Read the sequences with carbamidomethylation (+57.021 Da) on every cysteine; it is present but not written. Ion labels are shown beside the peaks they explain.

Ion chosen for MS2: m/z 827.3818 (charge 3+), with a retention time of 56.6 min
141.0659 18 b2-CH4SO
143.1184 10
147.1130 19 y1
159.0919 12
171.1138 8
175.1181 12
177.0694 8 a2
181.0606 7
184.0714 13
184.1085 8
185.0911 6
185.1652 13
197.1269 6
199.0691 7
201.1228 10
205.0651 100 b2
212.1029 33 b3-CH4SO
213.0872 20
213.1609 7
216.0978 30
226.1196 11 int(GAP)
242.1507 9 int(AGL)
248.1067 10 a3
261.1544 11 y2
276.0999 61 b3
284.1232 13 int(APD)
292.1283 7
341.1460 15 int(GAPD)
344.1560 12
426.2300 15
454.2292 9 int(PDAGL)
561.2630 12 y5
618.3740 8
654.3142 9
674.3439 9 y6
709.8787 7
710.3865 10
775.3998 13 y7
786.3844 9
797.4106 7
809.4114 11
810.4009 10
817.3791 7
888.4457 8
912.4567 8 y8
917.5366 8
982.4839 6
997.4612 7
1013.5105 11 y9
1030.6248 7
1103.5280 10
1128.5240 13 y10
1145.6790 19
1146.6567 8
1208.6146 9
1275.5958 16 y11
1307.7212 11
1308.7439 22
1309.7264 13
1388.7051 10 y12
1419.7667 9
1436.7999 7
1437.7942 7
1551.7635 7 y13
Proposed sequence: M[Oxidation]GAPDAGLAEYLFDTHTLGNENK
Match confidence: very strong, 99%
Alternative assignments: none found
Mods: oxidation on M1
Theoretical neutral mass: 2479.1326 Da
Backbone bonds with an ion: 13 of 22
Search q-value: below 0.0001
Protein: Ferritin, mitochondrial (FTMT, Q8N4E7)
Species: Homo sapiens
Observed mass: 2479.124 Da
Residues the ladder does not order: M1-G2, P4-E10, G19-E21

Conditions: Taxonomy: Homo sapiens. The sample was digested using trypsin. Mass spectrometer: Q Exactive HF.